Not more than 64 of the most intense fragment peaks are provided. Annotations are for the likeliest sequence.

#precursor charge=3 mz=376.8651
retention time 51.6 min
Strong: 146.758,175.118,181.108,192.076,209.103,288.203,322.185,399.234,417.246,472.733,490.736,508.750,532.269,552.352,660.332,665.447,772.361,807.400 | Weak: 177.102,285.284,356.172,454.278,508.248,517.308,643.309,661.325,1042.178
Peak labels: 175.118 y1, 288.203 y2, 417.246 y3, 532.269 y4, 660.332 y5, 807.400 y6, 472.733 y7²⁺, 508.248 y8²⁺, 322.185 b3, 399.234 y3-H2O, 643.309 y5-NH3, 181.108 int. AH-CO, 209.103 int. AH, 356.172 int. AHF, 508.750 y8²⁺ iso1
Peptide matches:
  IAHFQDELR (0.99)
Mods: none
Elemental formula: C50H77N15O15
Calculated monoisotopic mass: 1127.5724 Da
Neutral mass: 1127.573 Da
Order not shown by the fragments: none

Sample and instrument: The sample derives from Arabidopsis thaliana. Protease for the digest: trypsin.